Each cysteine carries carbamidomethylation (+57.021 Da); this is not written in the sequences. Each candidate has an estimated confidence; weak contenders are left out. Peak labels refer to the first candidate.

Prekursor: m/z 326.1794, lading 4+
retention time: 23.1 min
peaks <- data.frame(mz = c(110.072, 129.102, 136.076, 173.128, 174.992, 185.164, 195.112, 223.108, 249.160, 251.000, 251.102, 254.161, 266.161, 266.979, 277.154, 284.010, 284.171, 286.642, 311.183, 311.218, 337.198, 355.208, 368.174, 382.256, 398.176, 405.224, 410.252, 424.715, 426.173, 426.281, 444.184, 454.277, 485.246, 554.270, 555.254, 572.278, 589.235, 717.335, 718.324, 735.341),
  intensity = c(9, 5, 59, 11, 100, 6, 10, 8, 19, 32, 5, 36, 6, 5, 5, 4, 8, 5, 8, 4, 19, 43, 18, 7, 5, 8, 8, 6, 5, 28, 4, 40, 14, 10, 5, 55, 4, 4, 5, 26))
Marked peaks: 284.17 -> y2 +HK, 485.25 -> y4 +SN, 572.28 -> y5 +S, 286.64 -> y5++, 735.34 -> y6 +Y, 368.17 -> y6++, 424.72 -> y7++ +I, 254.16 -> b2 +RP, 355.21 -> b3 +T, 454.28 -> b4 +V, 129.10 -> y1-H2O, 266.16 -> y2-H2O, 554.27 -> y5-H2O, 555.25 -> y5-NH3, 717.34 -> y6-H2O, 337.20 -> b3-H2O, 426.28 -> a4, 223.11 -> internal YS-CO, 249.16 -> internal IY-CO, 251.10 -> internal YS, 277.15 -> internal IY, 426.17 -> internal SSNH, 110.07 -> immonium H, 136.08 -> immonium Y
Candidates, best first: {"RPTVIYSSNHK": "secure"}
Formula: C57H92N18O17
Mass error: -0.2 ppm
Cleavages seen: 7 of 10
Source protein: DNA damage-binding protein 1 (DDB1, Q16531)
Residues: 655-665
Order not fixed by the main ion series: R1-P2, S8-N9, H10-K11

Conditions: The analysed material came from Homo sapiens. Fragmentation used: HCD.